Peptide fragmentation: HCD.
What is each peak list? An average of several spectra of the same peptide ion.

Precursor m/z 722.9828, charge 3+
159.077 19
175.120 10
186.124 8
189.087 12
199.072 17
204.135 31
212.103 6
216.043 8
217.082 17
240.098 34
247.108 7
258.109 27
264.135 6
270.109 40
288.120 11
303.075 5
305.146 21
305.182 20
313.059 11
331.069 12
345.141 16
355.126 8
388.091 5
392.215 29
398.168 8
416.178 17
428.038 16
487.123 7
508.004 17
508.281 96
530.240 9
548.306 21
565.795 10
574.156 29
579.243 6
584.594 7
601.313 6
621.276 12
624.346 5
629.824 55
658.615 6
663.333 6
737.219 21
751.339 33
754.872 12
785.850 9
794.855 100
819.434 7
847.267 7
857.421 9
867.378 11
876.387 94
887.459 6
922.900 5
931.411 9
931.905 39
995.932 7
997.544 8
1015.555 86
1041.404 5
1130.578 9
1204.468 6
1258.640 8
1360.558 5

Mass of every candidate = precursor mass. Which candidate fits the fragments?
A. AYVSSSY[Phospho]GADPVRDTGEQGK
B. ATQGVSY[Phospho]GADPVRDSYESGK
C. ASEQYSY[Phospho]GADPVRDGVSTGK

ASEQYSY[Phospho]GADPVRDGVSTGK (C).

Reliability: very high, 98%
Ion assignments: y15^2 at 794.855, y10^2 at 508.281, y16^2 at 876.387, y10 at 1015.555, y13^2 at 629.824, b3-H2O at 270.109, int EQ-H2O at 240.098, y14^2 at 751.339, y2 at 204.135, y4 at 392.215, int EQ at 258.109, y6 at 548.306, y3 at 305.182, b2 at 159.077, int SE at 217.082, int SE-H2O at 199.072, b4 at 416.178, int SEQ at 345.141, int ST at 189.087, int SY[Phospho] at 331.069, y16-H2O^2 at 867.378, b3 at 288.120, int SY[Phospho]-H2O at 313.059, y11^2 at 565.795, y11 at 1130.578, y17-H2O^2 at 931.411, y15-H2O^2 at 785.850, b4-H2O at 398.168, y13 at 1258.640, y2-H2O at 186.124, imm. Y(ph) at 216.043, y10-H2O at 997.544, y8 at 819.434, int Y[Phospho]GAD at 487.123, y18-H2O^2 at 995.932, b5 at 579.243, y7 at 663.333, y12^2 at 601.313, int SY[Phospho]-CO at 303.075, int PVRDGV at 624.346, int SY[Phospho]G at 388.091